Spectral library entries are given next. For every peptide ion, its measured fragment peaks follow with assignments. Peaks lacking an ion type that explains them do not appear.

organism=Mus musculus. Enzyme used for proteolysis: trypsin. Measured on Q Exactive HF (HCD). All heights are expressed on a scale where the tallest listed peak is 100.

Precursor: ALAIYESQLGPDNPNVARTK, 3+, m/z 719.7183
101.072  10 (immonium Q)
129.102  24 (y1-H2O)
130.086  18 (y1-NH3)
136.076  32 (immonium Y)
143.118  12 (internal LG-CO)
147.113  30 (y1)
157.134  99 (a2)
171.113  7 (internal LG)
185.129  100 (b2)
216.098  12 (internal SQ)
256.165  87 (b3)
265.119  8 (internal YE-CO)
293.113  16 (internal YE)
327.131  12 (internal PDN)
327.213  21 (internal VAR)
341.255  14 (a4)
348.191  10 (internal AIY)
369.250  12 (b4)
475.300  10 (y4)
556.299  12 (y10++)
584.807  34 (y11++)
641.353  19 (y12++)
696.367  9 (y13-H2O++)
696.863  13 (y13-NH3++)
705.379  8 (y13++)
714.045  6 (precursor-NH3+++)
748.895  39 (y14++)
785.468  32 (y7)
804.412  8 (y15-H2O++)
813.417  26 (y15++)
882.482  12 (y8-NH3)
894.946  67 (y16++)
899.506  32 (y8)
951.498  19 (y17++)
987.008  27 (y18++)
1111.580  27 (y10)
1151.579  8 (y11-NH3)
1168.609  58 (y11)
1281.695  21 (y12)
Est. probability: 0.99

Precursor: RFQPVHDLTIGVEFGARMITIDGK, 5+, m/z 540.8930
101.071  5 (immonium Q)
102.055  31 (immonium E)
104.053  4 (immonium M)
110.072  14 (immonium H)
120.081  61 (immonium F)
129.102  45 (y1-H2O)
129.113  3 (a1)
130.087  11 (y1-NH3)
147.113  19 (y1)
157.098  6 (internal GV)
186.124  10 (y2-H2O)
187.108  5 (y2-NH3)
201.124  6 (internal DL-CO)
204.134  53 (y2)
229.118  5 (internal DL)
319.161  24 (y3)
432.241  17 (b3)
440.725  59 (b7++)
497.267  39 (b8++)
531.294  51 (y10++)
533.297  20 (y5)
538.787  93 (b9-H2O++)
547.790  61 (b9++)
595.331  15 (b10-H2O++)
596.323  4 (y11-NH3++)
604.827  65 (y11++)
623.840  19 (b11-H2O++)
628.361  11 (b5)
632.844  100 (b11++)
646.375  4 (y6)
660.341  22 (y12-H2O++)
669.348  55 (y12++)
682.381  5 (b12++)
718.875  4 (y13++)
738.395  3 (b13-NH3++)
746.894  11 (b13++)
747.393  23 (y14++)
765.405  4 (b6)
880.452  5 (b7)
993.539  4 (b8)
Est. probability: 0.99

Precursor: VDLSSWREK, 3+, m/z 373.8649
102.055  3 (immonium E)
129.102  78 (y1-H2O)
130.086  29 (y1-NH3)
147.113  100 (y1)
159.091  9 (immonium W)
187.108  12 (a2)
215.103  7 (b2)
353.188  9 (y5++)
387.700  3 (y6-H2O++)
396.704  27 (y6++)
432.257  6 (y3)
453.242  10 (y7++)
501.757  6 (y8-H2O++)
510.761  14 (y8++)
517.251  4 (internal SSWR)
618.338  16 (y4)
705.368  32 (y5)
774.391  7 (y6-H2O)
792.401  80 (y6)
Est. probability: 0.99